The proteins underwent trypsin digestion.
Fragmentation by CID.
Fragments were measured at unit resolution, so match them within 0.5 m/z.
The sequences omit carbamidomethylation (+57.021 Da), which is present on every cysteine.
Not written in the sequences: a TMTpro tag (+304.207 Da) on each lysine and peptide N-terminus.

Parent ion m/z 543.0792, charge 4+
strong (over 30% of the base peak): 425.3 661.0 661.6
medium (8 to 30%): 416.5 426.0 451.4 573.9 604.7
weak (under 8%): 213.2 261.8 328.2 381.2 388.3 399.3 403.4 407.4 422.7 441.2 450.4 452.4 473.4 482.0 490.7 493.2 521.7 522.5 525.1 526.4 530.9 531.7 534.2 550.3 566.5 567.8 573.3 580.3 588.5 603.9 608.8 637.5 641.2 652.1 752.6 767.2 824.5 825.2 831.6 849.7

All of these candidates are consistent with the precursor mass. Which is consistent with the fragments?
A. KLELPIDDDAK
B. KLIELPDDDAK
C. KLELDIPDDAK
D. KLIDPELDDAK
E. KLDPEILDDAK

Answer: C

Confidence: secure
Labelled peaks: 425.3 y5++ | 451.4 y1 | 604.7 b5++ | 416.5 y5-H2O++ | 767.2 b8++ | 522.5 y2 | 824.5 b9++ | 490.7 b3++ | 849.7 y5 | 452.4 y1 iso1 | 752.6 y4 | 637.5 y3